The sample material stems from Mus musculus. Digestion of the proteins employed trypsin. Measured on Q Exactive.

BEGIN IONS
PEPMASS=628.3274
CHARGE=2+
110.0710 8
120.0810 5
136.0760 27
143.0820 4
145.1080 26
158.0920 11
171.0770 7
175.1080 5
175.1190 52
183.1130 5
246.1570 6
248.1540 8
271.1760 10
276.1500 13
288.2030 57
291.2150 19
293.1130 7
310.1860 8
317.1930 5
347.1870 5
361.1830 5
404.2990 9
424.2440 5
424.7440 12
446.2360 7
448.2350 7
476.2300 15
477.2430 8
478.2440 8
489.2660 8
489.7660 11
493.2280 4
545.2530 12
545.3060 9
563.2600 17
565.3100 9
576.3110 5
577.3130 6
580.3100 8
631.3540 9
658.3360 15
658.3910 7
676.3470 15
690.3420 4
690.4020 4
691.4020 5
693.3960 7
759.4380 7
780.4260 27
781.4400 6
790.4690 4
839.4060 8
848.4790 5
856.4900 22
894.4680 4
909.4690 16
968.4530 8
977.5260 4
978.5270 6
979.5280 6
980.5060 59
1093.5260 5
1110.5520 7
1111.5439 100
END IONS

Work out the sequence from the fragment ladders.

Precursor m/z = 628.3274, charge = 2+, neutral mass = 1254.640 Da.

For the y series, read from the C-terminus and start from water plus a proton (19.018):
y1 175.1190: +156.1012 = R
y2 288.2030: +113.0840 = L/I
y4 580.3100: +292.1070 = maybe E + Y; order not shown
y5 693.3960: +113.0860 = L/I
y6 780.4260: +87.0300 = S
y7 909.4690: +129.0430 = E
y8 980.5060: +71.0370 = A
Taking the last y ion from MH+ leaves 275.14 = M with the terminal +144.10

b ladder, read from the N-terminal end, beginning with a proton (1.007):
b1 276.1500: +275.1427 = M with the terminal +144.10
b2 347.1870: +71.0370 = A
b3 476.2300: +129.0430 = E
b4 563.2600: +87.0300 = S
b5 676.3470: +113.0870 = L/I
b6 839.4060: +163.0590 = Y
b7 968.4530: +129.0470 = E
Gap between the last b ion and the whole peptide (MH+, less water): 269.18 = maybe L/I + R; order not shown

The peptide matched here is (+144.10)-MAESLYEIR; its mass is calculated as 1254.640 Da. The ladders do not distinguish L from I.

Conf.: 99%
Annotated peaks:
ion	m/z
immonium Y	136.0760
intact tag	145.1080
y1-NH3	158.0920
y1	175.1190
a1	248.1540
y2-NH3	271.1760
b1	276.1500
y2	288.2030
int. YE	293.1130
b2	347.1870
y7-H2O++	446.2360
a3	448.2350
b3	476.2300
int. ESLY	493.2280
b4-H2O	545.2530
b4	563.2600
y4	580.3100
b5-H2O	658.3360
b5	676.3470
y5	693.3960
y6	780.4260
b6	839.4060
y7	909.4690
b7	968.4530
y8	980.5060